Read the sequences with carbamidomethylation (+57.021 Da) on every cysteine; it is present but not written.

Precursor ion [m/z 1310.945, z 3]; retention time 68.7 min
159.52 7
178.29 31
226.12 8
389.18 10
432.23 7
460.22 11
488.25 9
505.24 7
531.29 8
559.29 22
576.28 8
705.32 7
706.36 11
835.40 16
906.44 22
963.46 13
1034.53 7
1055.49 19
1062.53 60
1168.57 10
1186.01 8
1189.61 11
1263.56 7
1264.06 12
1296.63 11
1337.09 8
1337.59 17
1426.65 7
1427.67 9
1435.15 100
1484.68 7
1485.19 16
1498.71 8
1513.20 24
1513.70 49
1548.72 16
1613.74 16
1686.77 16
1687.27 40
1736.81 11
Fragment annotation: 505.24 y4, 576.28 y5 +A, 705.32 y6 +E, 1055.49 y10, 1168.57 y11 +L, 1296.63 y12 +Q, 1427.67 y13 +M, 1498.71 y14 +A, 1263.56 y23²⁺, 1337.09 y24²⁺ +F, 1435.15 y26²⁺ +PV, 1484.68 y27²⁺ +V, 1513.20 y28²⁺ +G, 1548.72 y29²⁺ +A, 1686.77 y31²⁺ +FE, 460.22 b4, 559.29 b5 +V, 706.36 b6 +F, 835.40 b7 +E, 906.44 b8 +A, 963.46 b9 +G, 1062.53 b10 +V, 1426.65 y26-NH3²⁺, 432.23 a4, 531.29 a5, 1034.53 a10, 226.12 internal-PQ, 389.18 internal-PQY, 488.25 internal-PQYV, 1264.06 y23²⁺ 13C, 1337.59 y24²⁺ 13C, 1485.19 y27²⁺ 13C, 1513.70 y28²⁺ 13C, 1687.27 y31²⁺ 13C
Best candidate: APQYVFEAGVPVFGVCYGMQTMAMQLGGHVEASNER, 0.90
Mods: only the fixed ones; Calculated mass: 3929.7998 Da; Intensity explained: 88%; Bonds covered: 17 of 35; From protein: GMP synthase [glutamine-hydrolyzing] (guaA, P64295); Species: Escherichia coli; Measured neutral mass: 3929.813 Da; Order taken from the database: A1-Y4, P11-V12, G14-M22, G27-V30, S33-R36

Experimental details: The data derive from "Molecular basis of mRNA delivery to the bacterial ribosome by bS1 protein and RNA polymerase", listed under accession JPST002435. Species sampled: Escherichia coli. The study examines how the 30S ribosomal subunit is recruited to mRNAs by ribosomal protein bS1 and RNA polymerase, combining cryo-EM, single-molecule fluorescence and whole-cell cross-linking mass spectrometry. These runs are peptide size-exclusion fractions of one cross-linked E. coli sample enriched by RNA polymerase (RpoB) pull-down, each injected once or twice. Sample conditions: fraction: peptide SEC fraction 5. The proteins had been digested by trypsin. Peptides were fragmented with HCD and the spectra were recorded on Orbitrap Fusion Lumos.